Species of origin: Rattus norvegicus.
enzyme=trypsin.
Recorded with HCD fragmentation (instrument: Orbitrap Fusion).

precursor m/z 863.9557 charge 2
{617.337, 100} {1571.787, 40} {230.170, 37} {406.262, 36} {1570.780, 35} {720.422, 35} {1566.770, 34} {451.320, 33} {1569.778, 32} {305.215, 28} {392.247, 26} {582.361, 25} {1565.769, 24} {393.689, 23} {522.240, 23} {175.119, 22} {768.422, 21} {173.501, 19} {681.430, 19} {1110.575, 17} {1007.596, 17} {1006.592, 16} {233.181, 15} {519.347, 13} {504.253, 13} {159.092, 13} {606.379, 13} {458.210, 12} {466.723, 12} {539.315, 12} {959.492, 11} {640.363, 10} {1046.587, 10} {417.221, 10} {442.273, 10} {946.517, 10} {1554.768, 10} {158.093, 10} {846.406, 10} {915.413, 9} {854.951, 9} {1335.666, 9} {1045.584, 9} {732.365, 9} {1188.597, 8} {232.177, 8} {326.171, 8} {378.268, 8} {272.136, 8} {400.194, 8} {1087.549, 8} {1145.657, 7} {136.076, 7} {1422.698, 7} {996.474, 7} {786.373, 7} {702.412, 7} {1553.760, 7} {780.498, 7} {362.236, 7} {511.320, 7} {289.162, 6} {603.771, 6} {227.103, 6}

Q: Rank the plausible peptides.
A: (+304.21)-SFTQLNDLSGAGGR, 99%

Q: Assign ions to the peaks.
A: 175.119 y1, 289.162 y3, 417.221 y5, 504.253 y6, 617.337 y7, 732.365 y8, 846.406 y9, 959.492 y10, 1087.549 y11, 1188.597 y12, 1335.666 y13, 392.247 b1, 539.315 b2, 640.363 b3, 768.422 b4, 1110.575 b7, 158.093 y1-17, 272.136 y3-17, 400.194 y5-17, 511.320 a2, 854.951 precursor-18^2, 305.215 cleaved tag
Another precursor seems to contribute: (+304.21)-TISNPEVVMK(+304.21) (2+), giving 451.320 y1, 519.347 b2, 582.361 y2, 606.379 b3, 681.430 y3, 720.422 b4, 780.498 y4, 946.517 b6, 1006.592 y6, 1045.584 b7